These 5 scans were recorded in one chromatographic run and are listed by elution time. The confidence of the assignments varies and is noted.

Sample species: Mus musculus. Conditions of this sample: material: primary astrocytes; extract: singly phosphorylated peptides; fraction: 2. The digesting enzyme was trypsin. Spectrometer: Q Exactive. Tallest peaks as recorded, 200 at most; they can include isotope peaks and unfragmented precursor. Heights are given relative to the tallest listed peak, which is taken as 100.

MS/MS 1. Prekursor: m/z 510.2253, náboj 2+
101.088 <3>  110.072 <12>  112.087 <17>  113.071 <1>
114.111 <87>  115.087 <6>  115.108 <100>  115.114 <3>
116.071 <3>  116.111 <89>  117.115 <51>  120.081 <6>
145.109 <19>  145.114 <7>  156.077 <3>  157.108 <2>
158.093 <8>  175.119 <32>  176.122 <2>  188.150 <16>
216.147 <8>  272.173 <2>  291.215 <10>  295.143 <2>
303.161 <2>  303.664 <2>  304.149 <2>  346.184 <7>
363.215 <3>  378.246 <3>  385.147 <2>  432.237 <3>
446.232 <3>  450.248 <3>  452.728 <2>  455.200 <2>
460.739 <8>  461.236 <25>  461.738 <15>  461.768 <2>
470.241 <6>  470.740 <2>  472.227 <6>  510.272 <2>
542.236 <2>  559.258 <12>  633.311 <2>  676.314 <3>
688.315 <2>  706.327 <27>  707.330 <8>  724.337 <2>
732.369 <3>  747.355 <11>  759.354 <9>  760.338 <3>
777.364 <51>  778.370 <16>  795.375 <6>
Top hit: [+144.1021]-AFSGS[+79.9663]GNR, 98%
Protein: Ubiquitin recognition factor in ER-associated degradation protein 1 (Ufd1, P70362)
Position in protein: 227-234
Peak annotations: imm(R-NH3) = 112.087, reporter ion = 114.111, reporter ion = 115.108, reporter ion = 115.114, reporter ion = 116.111, reporter ion = 117.115, imm(F) = 120.081, whole tag = 145.109, y(1)-H2O = 157.108, y(1)-NH3 = 158.093, y(1) = 175.119, y(1) iso1 = 176.122, a(1) = 188.150, b(1) = 216.147, y(3) = 346.184, b(2) = 363.215, b(3)-H2O = 432.237, b(3) = 450.248, p-H3PO4(2+) = 461.236, p-H3PO4(2+) iso1 = 461.738, y(5)-H3PO4 = 472.227, y(6)-H3PO4 = 559.258, b(6)-H3PO4 = 633.311, y(7)-H3PO4 = 706.327, y(7)-H3PO4 iso1 = 707.330, b(7)-H3PO4 = 747.355

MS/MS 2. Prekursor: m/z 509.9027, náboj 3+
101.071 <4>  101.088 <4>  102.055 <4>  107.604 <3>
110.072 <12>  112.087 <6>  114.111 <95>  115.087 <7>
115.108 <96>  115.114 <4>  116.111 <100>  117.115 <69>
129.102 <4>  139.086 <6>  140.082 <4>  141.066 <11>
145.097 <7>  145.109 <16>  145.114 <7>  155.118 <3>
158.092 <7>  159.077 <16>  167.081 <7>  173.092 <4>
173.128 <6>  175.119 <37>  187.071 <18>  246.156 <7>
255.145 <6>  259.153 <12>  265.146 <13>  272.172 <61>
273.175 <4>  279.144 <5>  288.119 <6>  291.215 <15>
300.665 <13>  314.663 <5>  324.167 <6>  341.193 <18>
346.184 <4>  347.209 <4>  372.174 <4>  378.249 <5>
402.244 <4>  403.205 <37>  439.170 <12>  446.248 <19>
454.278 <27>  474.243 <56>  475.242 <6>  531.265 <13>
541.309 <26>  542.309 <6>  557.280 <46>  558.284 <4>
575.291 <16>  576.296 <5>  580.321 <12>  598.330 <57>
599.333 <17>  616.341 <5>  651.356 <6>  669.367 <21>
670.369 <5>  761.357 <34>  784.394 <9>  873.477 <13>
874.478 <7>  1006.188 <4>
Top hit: [+144.1021]-NSGATADAGSIS[+79.9663]PR, 99%
Protein: DNA excision repair protein ERCC-5 (Ercc5, P35689)
Position in protein: 373-386
Peak annotations: imm(R-NH3) = 112.087, reporter ion = 114.111, reporter ion = 115.108, reporter ion = 115.114, reporter ion = 116.111, reporter ion = 117.115, int. AT-CO = 145.097, whole tag = 145.109, y(1)-NH3 = 158.092, int. AD-CO = 159.077, int. AT = 173.092, y(1) = 175.119, int. AD = 187.071, y(2)-NH3 = 255.145, b(1) = 259.153, y(2) = 272.172, y(2) iso1 = 273.175, int. TAD = 288.119, y(3)-H3PO4 = 341.193, b(2) = 346.184, b(3) = 403.205, y(3) = 439.170, a(4) = 446.248, y(4)-H3PO4 = 454.278, b(4) = 474.243, b(4) iso1 = 475.242, y(5)-H3PO4 = 541.309, y(5)-H3PO4 iso1 = 542.309, b(5)-H2O = 557.280, b(5)-H2O iso1 = 558.284, b(5) = 575.291, b(5) iso1 = 576.296, y(6)-H3PO4 = 598.330, y(6)-H3PO4 iso1 = 599.333, y(7)-H3PO4 = 669.367, y(7)-H3PO4 iso1 = 670.369, b(7) = 761.357, y(8)-H3PO4 = 784.394

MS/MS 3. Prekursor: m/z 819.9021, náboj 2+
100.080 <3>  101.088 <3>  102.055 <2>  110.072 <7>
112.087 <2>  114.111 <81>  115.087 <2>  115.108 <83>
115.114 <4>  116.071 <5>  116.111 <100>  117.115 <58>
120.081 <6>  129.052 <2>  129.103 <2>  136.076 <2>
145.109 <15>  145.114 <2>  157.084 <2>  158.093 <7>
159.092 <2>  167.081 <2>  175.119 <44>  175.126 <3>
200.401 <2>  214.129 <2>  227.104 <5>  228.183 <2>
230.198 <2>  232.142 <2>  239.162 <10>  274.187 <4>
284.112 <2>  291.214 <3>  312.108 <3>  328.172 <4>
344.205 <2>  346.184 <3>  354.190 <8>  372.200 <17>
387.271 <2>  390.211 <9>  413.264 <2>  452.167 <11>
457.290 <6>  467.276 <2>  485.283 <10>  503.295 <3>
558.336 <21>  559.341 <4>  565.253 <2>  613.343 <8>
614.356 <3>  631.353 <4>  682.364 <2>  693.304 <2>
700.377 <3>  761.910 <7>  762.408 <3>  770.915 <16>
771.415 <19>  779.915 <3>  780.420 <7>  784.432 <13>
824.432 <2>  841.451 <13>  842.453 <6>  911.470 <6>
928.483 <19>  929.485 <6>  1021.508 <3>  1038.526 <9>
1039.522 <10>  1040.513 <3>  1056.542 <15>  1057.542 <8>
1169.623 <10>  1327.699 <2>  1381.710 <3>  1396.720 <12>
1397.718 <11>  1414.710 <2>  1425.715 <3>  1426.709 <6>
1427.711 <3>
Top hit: [+144.1021]-S[+79.9663]GTIQSGPEGNLVR, 90%; [+144.1021]-SGT[+79.9663]IQSGPEGNLVR, 10%
Same sequence; the site is what is uncertain.
Protein: Volume-regulated anion channel subunit LRRC8C (Lrrc8c, Q8R502)
Position in protein: 196-209
Peak annotations (first sequence): imm(E) = 102.055, imm(R-NH3) = 112.087, reporter ion = 114.111, reporter ion = 115.108, reporter ion = 115.114, reporter ion = 116.111, reporter ion = 117.115, whole tag = 145.109, y(1)-NH3 = 158.093, y(1) = 175.119, int. PE = 227.104, y(2) = 274.187, a(1) = 284.112, b(1) = 312.108, b(3)-H3PO4 = 372.200, y(3) = 387.271, b(3)-H2O = 452.167, b(4)-H3PO4 = 485.283, y(5) = 558.336, y(5) iso1 = 559.341, b(4)-H2O = 565.253, b(5)-H3PO4 = 613.343, b(5)-H2O = 693.304, b(6)-H3PO4 = 700.377, p-H3PO4(2+) = 770.915, p-H3PO4(2+) iso1 = 771.415, y(7) = 784.432, y(8)-NH3 = 824.432, y(8) = 841.451, y(8) iso1 = 842.453, y(9) = 928.483, y(9) iso1 = 929.485, y(10)-H2O = 1038.526, y(10)-NH3 = 1039.522, b(10)-H3PO4 = 1040.513, y(10) = 1056.542, y(10) iso1 = 1057.542, y(11) = 1169.623, y(13) = 1327.699

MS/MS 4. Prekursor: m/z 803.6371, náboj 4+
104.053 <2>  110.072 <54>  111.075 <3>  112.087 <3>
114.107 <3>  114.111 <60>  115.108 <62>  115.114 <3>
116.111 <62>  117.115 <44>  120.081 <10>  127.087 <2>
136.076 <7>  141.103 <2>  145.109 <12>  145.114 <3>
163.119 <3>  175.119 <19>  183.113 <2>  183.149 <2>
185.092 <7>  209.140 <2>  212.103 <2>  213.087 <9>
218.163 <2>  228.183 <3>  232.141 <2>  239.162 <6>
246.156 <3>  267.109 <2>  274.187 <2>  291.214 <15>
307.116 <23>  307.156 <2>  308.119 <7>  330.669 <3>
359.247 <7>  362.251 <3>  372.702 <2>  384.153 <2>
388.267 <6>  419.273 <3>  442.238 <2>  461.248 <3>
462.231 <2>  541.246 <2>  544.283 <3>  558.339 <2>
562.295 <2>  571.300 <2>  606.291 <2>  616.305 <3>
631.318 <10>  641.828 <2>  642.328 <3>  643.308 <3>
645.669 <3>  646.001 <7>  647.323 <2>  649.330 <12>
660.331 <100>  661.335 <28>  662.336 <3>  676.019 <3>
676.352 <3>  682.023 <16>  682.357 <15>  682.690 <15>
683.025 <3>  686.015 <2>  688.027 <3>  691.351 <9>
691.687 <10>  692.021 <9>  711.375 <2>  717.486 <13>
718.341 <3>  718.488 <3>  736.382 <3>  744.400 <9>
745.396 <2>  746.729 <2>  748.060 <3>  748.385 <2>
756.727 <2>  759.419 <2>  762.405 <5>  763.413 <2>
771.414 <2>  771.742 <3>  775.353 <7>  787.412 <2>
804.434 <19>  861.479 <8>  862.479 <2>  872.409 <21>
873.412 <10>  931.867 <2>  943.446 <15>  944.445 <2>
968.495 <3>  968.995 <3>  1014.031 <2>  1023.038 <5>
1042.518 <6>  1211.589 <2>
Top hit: [+144.1021]-TTNTSLVTSFHK[+144.1021]S[+79.9663]MEHVAPDPTGTER, 45%; [+144.1021]-TTNTSLVTS[+79.9663]FHK[+144.1021]SMEHVAPDPTGTER, 35%; [+144.1021]-TTNTSLVT[+79.9663]SFHK[+144.1021]SMEHVAPDPTGTER, 15%
Same sequence; the site is what is uncertain.
Protein: RB1-inducible coiled-coil protein 1 (Rb1cc1, Q9ESK9)
Position in protein: 249-274
Peak annotations (first sequence): imm(M) = 104.053, imm(H) = 110.072, imm(H) iso1 = 111.075, imm(R-NH3) = 112.087, reporter ion = 114.107, reporter ion = 114.111, reporter ion = 115.108, reporter ion = 115.114, reporter ion = 116.111, reporter ion = 117.115, imm(F) = 120.081, whole tag = 145.109, y(1) = 175.119, int. PD-CO = 185.092, int. PD = 213.087, a(1) = 218.163, b(1) = 246.156, int. EH = 267.109, y(6)(2+) = 330.669, b(3) = 461.248, y(4) = 462.231, b(4)-H2O = 544.283, b(4) = 562.295, b(5)-H2O = 631.318, y(6)-H2O = 642.328, y(6)-NH3 = 643.308, b(5) = 649.330, y(6) = 660.331, y(6) iso1 = 661.335, y(6) iso2 = 662.336, b(6)-H2O = 744.400, b(6) = 762.405, b(6) iso1 = 763.413, y(7) = 775.353, b(7) = 861.479, b(7) iso1 = 862.479, y(8) = 872.409, y(8) iso1 = 873.412, y(9) = 943.446, y(9) iso1 = 944.445, y(10) = 1042.518

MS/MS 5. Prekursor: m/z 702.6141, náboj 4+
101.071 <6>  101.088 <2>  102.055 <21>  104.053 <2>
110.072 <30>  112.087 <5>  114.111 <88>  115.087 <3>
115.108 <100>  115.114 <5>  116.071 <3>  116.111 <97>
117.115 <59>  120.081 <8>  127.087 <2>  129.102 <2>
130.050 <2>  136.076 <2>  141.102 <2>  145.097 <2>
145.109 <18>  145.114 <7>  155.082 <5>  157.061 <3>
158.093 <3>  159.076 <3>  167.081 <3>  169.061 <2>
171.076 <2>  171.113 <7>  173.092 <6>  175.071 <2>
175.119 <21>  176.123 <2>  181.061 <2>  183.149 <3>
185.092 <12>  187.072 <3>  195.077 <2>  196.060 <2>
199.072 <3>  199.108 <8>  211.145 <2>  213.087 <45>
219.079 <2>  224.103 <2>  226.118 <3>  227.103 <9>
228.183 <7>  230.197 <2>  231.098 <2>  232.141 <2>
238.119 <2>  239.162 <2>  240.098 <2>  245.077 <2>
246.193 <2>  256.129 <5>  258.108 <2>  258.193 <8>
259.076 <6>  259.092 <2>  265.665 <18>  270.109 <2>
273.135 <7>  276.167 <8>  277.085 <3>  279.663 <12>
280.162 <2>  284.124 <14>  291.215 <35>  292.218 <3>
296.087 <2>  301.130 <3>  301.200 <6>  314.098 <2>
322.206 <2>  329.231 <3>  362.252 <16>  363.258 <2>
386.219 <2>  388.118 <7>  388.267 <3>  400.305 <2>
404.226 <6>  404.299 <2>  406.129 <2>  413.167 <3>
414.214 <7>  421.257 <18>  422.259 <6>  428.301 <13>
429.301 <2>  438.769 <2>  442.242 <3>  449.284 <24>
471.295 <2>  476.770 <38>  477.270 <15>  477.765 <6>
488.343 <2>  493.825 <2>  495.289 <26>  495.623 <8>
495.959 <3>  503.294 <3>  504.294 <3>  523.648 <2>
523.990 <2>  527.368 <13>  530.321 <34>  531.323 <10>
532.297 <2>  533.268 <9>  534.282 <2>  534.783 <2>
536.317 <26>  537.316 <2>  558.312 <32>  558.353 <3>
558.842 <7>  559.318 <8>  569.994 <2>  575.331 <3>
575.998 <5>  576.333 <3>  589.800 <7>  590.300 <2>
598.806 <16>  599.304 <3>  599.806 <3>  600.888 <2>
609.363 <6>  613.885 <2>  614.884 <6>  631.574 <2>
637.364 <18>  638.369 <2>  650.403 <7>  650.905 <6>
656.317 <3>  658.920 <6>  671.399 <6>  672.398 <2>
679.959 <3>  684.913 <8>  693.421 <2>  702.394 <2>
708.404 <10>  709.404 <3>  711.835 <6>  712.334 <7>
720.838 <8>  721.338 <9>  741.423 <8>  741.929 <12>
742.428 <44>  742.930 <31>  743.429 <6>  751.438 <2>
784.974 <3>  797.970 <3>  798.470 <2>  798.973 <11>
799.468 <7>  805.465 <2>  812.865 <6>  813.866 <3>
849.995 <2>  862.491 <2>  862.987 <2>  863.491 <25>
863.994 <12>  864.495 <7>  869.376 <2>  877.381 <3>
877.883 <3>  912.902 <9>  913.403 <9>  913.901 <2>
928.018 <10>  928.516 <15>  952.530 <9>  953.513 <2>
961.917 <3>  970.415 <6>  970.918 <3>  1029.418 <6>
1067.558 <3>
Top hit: [+144.1021]-K[+144.1021]APK[+144.1021]EELAS[+79.9663]DLEEM[+15.9949]ATSSAK[+144.1021], 99%
Protein: Nucleolar protein 56 (Nop56, Q9D6Z1)
Position in protein: 505-524
Peak annotations: imm(E) = 102.055, imm(M) = 104.053, reporter ion = 114.111, reporter ion = 115.108, reporter ion = 115.114, reporter ion = 116.111, reporter ion = 117.115, whole tag = 145.109, y(1) = 291.215, y(1) iso1 = 292.218, y(2) = 362.252, y(2) iso1 = 363.258, int. EEM[+15.9949]-H2O = 388.118, int. EEM[+15.9949] = 406.129, y(3) = 449.284, b(2) = 488.343, b(5)(2+) = 493.825, y(4) = 536.317, y(4) iso1 = 537.316, b(7)(2+) = 614.884, y(5) = 637.364, y(5) iso1 = 638.369, b(8)(2+) = 650.403, b(8)(2+) iso1 = 650.905, b(9)-H3PO4(2+) = 684.913, y(6) = 708.404, y(6) iso1 = 709.404, int. PK[+144.1021]EEL = 741.423, b(10)-H3PO4(2+) = 742.428, b(10)-H3PO4(2+) iso1 = 742.930, b(10)-H3PO4(2+) iso2 = 743.429, b(11)-H3PO4(2+) = 798.973, b(11)-H3PO4(2+) iso1 = 799.468, b(12)-H3PO4(2+) = 863.491, b(12)-H3PO4(2+) iso1 = 863.994, b(12)-H3PO4(2+) iso2 = 864.495, b(13)-H3PO4(2+) = 928.018, b(13)-H3PO4(2+) iso1 = 928.516